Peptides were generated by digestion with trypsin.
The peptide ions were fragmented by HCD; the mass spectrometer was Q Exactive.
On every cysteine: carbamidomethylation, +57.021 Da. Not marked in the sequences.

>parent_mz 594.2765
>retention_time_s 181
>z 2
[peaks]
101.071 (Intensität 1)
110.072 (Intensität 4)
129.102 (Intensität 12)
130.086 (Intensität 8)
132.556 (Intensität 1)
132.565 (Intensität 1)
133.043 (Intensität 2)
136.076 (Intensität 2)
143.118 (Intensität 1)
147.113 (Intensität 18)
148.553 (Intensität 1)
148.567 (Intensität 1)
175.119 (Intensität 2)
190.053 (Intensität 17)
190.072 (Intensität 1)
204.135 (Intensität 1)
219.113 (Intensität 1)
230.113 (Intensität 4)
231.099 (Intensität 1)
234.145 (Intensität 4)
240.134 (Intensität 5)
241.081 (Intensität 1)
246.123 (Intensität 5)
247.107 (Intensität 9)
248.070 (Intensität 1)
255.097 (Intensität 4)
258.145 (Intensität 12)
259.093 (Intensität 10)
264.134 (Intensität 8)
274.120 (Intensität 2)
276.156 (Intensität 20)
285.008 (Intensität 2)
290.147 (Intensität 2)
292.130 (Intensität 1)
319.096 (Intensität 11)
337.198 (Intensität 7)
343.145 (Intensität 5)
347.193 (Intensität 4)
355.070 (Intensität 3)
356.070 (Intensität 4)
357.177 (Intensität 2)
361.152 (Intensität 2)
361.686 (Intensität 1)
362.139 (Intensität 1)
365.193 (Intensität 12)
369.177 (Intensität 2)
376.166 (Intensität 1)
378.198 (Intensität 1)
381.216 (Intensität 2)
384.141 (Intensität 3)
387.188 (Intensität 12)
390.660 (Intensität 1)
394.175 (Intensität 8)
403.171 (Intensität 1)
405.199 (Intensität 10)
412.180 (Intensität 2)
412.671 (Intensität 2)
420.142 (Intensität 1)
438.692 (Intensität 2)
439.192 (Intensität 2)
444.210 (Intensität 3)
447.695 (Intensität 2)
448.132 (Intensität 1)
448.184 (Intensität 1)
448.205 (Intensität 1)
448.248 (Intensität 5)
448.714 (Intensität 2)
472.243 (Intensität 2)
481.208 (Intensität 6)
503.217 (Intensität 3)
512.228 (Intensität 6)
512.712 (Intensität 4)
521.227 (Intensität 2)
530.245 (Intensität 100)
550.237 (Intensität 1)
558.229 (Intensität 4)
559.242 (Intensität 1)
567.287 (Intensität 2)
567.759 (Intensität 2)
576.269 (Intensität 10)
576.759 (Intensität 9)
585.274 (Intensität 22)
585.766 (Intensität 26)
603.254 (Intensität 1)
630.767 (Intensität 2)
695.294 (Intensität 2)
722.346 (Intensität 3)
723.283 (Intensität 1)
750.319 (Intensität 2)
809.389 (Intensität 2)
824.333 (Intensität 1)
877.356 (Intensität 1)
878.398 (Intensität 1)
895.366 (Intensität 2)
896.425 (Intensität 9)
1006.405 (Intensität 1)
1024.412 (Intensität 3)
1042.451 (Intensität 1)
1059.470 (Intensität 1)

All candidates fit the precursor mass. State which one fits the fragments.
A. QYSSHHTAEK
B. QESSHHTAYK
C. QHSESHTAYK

Answer: A (QYSSHHTAEK).

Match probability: 0.99
Peaks accounted for: 147.113 is y1, 276.156 is y2, 347.193 is y3, 448.248 is y4, 361.686 is y6^2, 809.389 is y7, 405.199 is y7^2, 896.425 is y8, 448.714 is y8^2, 1059.470 is y9, 530.245 is y9^2, 292.130 is b2, 603.254 is b5, 521.227 is b9^2, 129.102 is y1-H2O, 130.086 is y1-NH3, 258.145 is y2-H2O, 567.287 is y5-H2O, 878.398 is y8-H2O, 1042.451 is y9-NH3, 274.120 is b2-H2O, 361.152 is b3-H2O, 362.139 is b3-NH3, 448.184 is b4-H2O, 723.283 is b6-NH3, 824.333 is b7-NH3, 412.180 is b7-H2O^2, 412.671 is b7-NH3^2, 895.366 is b8-NH3, 447.695 is b8-H2O^2, 1024.412 is b9-NH3, 512.712 is b9-NH3^2, 101.071 is a1, 264.134 is a2, 585.274 is p-H2O^2, 585.766 is p-NH3^2, 439.192 is int. HTAE, 110.072 is H immonium, 136.076 is Y immonium